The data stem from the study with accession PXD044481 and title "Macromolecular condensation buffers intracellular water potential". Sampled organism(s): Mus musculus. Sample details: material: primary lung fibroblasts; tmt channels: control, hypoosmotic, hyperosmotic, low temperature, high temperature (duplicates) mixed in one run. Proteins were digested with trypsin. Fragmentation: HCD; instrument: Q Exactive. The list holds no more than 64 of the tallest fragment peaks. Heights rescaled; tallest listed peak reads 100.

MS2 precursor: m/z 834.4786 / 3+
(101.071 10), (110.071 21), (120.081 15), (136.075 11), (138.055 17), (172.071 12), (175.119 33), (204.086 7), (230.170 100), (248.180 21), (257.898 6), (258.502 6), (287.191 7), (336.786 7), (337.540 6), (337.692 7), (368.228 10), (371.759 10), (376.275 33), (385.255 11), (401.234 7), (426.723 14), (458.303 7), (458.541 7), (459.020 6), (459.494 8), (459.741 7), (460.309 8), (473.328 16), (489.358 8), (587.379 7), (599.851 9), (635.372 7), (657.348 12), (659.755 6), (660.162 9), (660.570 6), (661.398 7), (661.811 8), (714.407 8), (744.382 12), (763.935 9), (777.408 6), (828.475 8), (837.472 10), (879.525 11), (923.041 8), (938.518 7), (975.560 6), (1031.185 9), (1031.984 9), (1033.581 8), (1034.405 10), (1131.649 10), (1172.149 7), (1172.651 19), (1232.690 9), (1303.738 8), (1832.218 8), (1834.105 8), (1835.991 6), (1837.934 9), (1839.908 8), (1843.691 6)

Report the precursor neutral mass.
That works out to 2500.414 Da: (m/z − 1.00728) × 3.

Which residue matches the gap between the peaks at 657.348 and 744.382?
It works out to 87.034, which fits serine (S) (residue mass 87.032).

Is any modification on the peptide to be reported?
Yes, the peptide has a TMT 6/10/11-plex tag on the N-terminus and a TMT 6/10/11-plex tag on K7.

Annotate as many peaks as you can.
175.119 is y1; 385.255 is y3; 975.560 is y8; 1131.649 is y10; 1232.690 is y11; 1303.738 is y12; 879.525 is y14 2+; 923.041 is y15 2+; 287.191 is b1; 401.234 is b2; 657.348 is b4; 744.382 is b5; 599.851 is b7 2+; 635.372 is b8 2+; 714.407 is b10 2+; 763.935 is b11 2+; 837.472 is b12 2+; 938.518 is b14 2+; 368.228 is y3-NH3; 828.475 is p-H2O 3+; 101.071 is Q immonium; 120.081 is F immonium; 230.170 is tag ion

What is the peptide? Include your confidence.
{"[TMT6plex]-GNQQSPK[TMT6plex]ATGVFTTLQPLR": 0.99}

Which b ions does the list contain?
b1, b2, b4, b5, b7, b8, b10, b11, b12 and b14.

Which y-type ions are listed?
y1, y3, y8, y10, y11, y12, y14 and y15.

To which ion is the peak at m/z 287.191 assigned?
m/z 287.191 is assigned as b1, that is, the first residue (G), charge 1+.

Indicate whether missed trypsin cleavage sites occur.
Cleavage did not occur after K7; the total is 1.